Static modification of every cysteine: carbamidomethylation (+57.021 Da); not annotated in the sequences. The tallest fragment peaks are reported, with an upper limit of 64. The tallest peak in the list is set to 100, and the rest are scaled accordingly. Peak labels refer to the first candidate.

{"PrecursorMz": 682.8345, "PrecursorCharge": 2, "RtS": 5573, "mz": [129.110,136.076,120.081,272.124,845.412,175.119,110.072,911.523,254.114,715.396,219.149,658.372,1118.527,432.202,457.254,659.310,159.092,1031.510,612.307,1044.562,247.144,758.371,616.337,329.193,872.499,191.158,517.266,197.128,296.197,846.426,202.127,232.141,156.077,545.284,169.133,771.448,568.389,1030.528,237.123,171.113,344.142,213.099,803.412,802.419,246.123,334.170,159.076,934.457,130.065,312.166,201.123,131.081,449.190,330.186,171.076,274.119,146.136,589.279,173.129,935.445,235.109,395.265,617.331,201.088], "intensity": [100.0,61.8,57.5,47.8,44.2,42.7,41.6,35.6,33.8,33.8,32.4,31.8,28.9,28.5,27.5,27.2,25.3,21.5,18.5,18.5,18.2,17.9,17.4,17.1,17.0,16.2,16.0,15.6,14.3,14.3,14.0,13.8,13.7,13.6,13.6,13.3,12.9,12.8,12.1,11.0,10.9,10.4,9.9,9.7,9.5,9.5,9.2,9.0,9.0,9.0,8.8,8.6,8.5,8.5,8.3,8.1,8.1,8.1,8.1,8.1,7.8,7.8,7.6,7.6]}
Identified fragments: y1 = 175.119, y2 = 232.141, y3 = 329.193, y4 = 457.254, y6 = 659.310, y7 = 758.371, y8 = 845.412, y10 = 1118.527, b2 = 247.144, y3-NH3 = 312.166, b5-H2O = 589.279, a2 = 219.149, immonium F = 120.081, immonium W = 159.092
Interpretation: VFSWSVSDQPGR - 0.99
Chemical formula: C61H89N17O19
Explained intensity: 29%
Protein match: WD repeat and FYVE domain-containing protein 3 (WDFY3, Q8IZQ1)
Precursor neutral mass: 1363.654 Da

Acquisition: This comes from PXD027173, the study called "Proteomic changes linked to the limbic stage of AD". Derived from Homo sapiens. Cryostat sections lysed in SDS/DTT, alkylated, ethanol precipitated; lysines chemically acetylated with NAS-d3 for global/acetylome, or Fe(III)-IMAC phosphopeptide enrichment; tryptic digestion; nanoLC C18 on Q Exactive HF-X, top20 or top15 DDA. Recorded for this sample: material: brain tissue, entorhinal cortex; clinical group: Alzheimer's disease (Braak stage III-IV); extract: NAS-d3 chemical acetylation, unenriched peptides (global proteome and acetylome). The sample was digested using trypsin. Note that fragmentation was by HCD.